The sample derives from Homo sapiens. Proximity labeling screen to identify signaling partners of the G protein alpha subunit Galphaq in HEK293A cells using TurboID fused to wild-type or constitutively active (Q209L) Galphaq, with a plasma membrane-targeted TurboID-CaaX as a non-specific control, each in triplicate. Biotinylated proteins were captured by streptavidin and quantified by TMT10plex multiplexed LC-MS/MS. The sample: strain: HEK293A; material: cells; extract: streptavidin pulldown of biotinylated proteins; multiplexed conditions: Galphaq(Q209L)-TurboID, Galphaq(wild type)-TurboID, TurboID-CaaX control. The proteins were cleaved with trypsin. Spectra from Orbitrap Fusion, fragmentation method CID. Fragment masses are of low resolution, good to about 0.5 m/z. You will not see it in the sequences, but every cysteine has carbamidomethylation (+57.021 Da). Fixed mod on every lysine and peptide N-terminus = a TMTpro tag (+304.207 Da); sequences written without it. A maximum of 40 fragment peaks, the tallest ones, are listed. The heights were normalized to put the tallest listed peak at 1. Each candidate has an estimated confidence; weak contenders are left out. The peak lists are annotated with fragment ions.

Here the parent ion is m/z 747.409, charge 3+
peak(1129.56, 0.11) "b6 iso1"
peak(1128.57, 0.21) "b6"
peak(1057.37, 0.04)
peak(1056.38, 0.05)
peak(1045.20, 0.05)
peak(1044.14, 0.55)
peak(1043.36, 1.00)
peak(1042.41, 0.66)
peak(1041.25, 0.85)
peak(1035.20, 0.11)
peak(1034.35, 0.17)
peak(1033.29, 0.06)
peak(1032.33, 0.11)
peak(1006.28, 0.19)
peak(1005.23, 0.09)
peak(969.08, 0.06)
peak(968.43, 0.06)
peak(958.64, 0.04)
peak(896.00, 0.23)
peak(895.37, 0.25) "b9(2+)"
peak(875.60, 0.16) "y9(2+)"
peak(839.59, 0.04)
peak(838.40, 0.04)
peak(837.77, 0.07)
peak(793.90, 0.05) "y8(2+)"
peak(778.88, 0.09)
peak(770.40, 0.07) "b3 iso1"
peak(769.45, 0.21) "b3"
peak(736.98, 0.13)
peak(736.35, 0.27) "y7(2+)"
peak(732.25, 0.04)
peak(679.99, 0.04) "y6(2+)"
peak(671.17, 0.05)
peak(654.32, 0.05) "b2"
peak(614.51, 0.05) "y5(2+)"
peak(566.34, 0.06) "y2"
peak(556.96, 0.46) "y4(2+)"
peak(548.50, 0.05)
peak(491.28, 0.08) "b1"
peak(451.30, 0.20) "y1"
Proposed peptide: WYDLMDNKDK (prob. 0.99)
Chemical formula: C83[13C]21H161N17[15N]6O28S
Theoretical neutral mass: 2239.2129 Da
Explained intensity: 32%
Bond coverage: 8 of 9
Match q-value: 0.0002
Protein: Extended synaptotagmin-1 (ESYT1, Q9BSJ8)
Measured neutral mass: 2239.205 Da
Order not fixed by the main ion series: N7-K8